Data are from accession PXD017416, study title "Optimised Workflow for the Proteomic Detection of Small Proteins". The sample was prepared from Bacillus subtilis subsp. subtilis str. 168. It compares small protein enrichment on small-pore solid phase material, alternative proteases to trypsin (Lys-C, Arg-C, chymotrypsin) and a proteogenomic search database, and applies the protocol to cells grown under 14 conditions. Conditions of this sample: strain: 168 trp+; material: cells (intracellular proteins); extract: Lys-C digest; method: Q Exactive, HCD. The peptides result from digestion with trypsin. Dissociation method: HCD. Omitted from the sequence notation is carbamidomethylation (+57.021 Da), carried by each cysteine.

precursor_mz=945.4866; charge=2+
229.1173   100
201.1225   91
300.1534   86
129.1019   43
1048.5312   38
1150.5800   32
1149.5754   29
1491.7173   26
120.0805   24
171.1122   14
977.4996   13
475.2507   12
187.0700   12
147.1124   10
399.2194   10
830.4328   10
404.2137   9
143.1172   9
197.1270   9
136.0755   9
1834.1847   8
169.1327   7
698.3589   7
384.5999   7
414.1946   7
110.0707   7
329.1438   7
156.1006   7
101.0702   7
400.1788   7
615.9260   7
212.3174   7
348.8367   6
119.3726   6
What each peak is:
147.1124  y1+ +K
404.2137  y4+ +DAA
475.2507  y5+ +A
830.4328  y8+ +NQL
977.4996  y9+ +F
1048.5312  y10+ +A
1149.5754  y11+ +T
1491.7173  y14+ +NDL
229.1173  b2+ +DL
300.1534  b3+ +A
399.2194  b4+ +V
129.1019  y1-H2O+
201.1225  a2+
143.1172  AV-CO internal
171.1122  AV internal
187.0700  AD internal
329.1438  VND internal
400.1788  AVND internal
101.0702  Imm-Q
120.0805  Imm-F
1150.5800  y11+ isotope
Plausible peptides:
1. DLAVNDLTAFNQLADAAK [99%]
Modifications: none; Monoisotopic mass: 1888.9531 Da; Mass error: +3.0 ppm; Share of listed intensity explained: 86%; Bond coverage: 10 of 17; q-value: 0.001; Protein match: Large ribosomal subunit protein bL20 (rplT, P55873); Measured neutral mass: 1888.959 Da; Residues whose order the peaks leave open: D1-L2, N5-L7, N11-L13, D15-A17